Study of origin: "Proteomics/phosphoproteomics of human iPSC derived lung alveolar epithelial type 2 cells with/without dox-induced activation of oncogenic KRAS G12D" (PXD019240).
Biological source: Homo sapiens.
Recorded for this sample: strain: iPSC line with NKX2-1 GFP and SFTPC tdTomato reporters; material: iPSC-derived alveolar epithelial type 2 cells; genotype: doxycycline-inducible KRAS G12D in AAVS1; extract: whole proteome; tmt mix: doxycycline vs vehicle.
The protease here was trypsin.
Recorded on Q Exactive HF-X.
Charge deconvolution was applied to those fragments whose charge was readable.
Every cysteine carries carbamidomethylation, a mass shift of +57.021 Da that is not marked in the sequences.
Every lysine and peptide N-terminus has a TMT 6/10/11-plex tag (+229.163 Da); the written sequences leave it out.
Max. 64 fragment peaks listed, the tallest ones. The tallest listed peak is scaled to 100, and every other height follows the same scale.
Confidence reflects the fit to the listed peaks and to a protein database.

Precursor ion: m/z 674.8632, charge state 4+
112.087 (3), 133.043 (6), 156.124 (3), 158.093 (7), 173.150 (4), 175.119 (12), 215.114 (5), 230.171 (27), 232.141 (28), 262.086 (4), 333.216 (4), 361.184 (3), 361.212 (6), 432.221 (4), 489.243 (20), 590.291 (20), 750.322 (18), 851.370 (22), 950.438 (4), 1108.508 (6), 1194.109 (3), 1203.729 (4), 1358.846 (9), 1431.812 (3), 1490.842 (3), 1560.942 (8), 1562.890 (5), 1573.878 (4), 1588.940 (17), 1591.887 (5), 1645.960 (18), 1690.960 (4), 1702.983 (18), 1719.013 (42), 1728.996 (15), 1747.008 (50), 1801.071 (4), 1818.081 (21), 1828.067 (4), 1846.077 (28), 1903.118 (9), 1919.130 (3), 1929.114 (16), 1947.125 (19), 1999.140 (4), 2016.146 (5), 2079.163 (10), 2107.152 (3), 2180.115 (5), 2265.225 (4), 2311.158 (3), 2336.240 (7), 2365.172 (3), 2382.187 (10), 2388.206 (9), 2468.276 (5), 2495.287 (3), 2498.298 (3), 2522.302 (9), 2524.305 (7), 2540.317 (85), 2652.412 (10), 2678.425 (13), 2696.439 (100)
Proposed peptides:
* MGPKKETEGTVTCTGAEGR (99%)
PTMs: only the fixed ones
Calculated mass: 2695.4242 Da
Intensity explained: 69%
Cleavages seen: 13 of 18
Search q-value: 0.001
Order not shown by the fragments: G2-E6, T7-E8
Annotation:
175.119 y1
232.141 y2
361.184 y3
432.221 y4
489.243 y5
590.291 y6
750.322 y7
851.370 y8
950.438 y9
1108.508 y11
361.212 b1
1358.846 b6
1588.940 b8
1645.960 b9
1747.008 b10
1846.077 b11
1947.125 b12
2107.152 b13
2265.225 b15
158.093 y1-17
215.114 y2-17
1728.996 b10-18
1828.067 b11-18
1929.114 b12-18
333.216 a1
1560.942 a8
1719.013 a10
1818.081 a11
1919.130 a12
2079.163 a13
2696.439 parent
262.086 int(TC)
112.087 immonium R-17
133.043 immonium C(cam)
230.171 cleaved tag